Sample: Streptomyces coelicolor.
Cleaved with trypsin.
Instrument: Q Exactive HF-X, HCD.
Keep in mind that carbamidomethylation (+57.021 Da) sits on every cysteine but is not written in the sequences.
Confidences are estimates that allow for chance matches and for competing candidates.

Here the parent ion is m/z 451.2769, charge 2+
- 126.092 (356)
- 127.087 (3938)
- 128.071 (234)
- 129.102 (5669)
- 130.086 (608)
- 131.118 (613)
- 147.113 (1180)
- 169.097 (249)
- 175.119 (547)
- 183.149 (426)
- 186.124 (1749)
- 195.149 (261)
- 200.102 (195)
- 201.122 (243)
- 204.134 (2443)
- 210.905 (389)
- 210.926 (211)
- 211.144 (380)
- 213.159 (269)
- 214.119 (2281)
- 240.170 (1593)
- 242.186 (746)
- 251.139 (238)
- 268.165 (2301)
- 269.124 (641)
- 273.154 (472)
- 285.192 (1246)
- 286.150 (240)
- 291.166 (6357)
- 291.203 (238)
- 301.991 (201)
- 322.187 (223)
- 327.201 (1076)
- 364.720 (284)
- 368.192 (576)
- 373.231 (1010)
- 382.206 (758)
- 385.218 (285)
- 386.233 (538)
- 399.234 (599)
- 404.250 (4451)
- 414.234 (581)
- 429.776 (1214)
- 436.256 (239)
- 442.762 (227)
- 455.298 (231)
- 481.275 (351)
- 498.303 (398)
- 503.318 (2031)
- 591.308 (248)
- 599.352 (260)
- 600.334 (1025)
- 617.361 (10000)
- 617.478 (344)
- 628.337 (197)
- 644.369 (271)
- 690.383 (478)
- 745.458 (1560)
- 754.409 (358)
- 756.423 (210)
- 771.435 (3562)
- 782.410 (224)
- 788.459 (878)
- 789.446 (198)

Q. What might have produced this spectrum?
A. LK[Carbamyl]NVLSGK [strong]

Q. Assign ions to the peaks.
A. 147.113 (y1); 204.134 (y2); 291.166 (y3); 404.250 (y4); 503.318 (y5); 617.361 (y6); 788.459 (y7); 285.192 (b2); 399.234 (b3); 498.303 (b4); 129.102 (y1-18); 130.086 (y1-17); 186.124 (y2-18); 273.154 (y3-18); 599.352 (y6-18); 600.334 (y6-17); 771.435 (y7-17); 268.165 (b2-17); 382.206 (b3-17); 481.275 (b4-17); 442.762 (prec-17^2); 201.122 (internal LS); 213.159 (internal VL); 214.119 (internal NV); 286.150 (internal K[Carbamyl]N); 327.201 (internal NVL); 385.218 (internal K[Carbamyl]NV); 414.234 (internal NVLS)

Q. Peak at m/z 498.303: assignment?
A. The m/z 498.303 peak is b4, meaning the first 4 residues (LKNV), charge 1+.

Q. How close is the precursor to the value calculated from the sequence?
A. The computed m/z is 451.2769; the error is therefore 0.0 ppm.

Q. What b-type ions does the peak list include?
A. b2, b3 and b4.